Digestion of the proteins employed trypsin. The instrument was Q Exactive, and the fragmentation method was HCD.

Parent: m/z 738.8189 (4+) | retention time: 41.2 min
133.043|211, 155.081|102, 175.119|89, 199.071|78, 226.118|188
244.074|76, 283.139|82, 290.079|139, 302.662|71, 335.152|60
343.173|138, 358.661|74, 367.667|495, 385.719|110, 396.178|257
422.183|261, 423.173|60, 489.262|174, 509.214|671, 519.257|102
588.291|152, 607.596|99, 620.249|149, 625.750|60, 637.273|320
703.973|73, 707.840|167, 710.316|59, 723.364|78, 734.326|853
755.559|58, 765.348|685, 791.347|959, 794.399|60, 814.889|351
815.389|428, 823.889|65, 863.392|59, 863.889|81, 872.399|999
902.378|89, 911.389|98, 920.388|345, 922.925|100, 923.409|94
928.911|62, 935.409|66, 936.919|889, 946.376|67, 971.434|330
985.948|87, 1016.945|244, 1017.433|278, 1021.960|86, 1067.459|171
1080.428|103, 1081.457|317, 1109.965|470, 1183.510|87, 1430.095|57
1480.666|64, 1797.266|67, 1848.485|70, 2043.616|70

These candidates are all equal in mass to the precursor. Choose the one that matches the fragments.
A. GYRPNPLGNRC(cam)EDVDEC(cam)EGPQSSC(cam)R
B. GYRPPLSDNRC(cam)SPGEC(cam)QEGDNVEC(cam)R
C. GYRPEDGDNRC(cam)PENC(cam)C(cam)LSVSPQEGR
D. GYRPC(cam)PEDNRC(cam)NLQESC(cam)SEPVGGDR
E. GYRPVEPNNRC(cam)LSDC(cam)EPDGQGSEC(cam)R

Option A. In terms of matched b and y ions, the counts are 22 for A, 3 for B, 2 for C, 2 for D and 3 for E.

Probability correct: 99%
Assigned peaks: 133.043 is C(cam) immonium; 155.081 is internal GP; 175.119 is y1; 226.118 is internal PQ; 283.139 is internal GPQ; 290.079 is internal C(cam)E; 335.152 is y2; 343.173 is b6^2; 358.661 is y6-H2O^2; 367.667 is y6^2; 396.178 is y7^2; 422.183 is y3; 509.214 is y4; 588.291 is b5; 620.249 is y5-NH3; 637.273 is y5; 707.840 is b12^2; 734.326 is y6; 765.348 is b13^2; 791.347 is y7; 814.889 is b14^2; 815.389 is b14^2 M+1; 863.392 is b15-H2O^2; 863.889 is b15-NH3^2; 872.399 is b15^2; 902.378 is y8-H2O; 911.389 is y23^3; 920.388 is y8; 936.919 is b16^2; 1016.945 is b17^2; 1080.428 is y9; 1081.457 is b18^2; 1109.965 is b19^2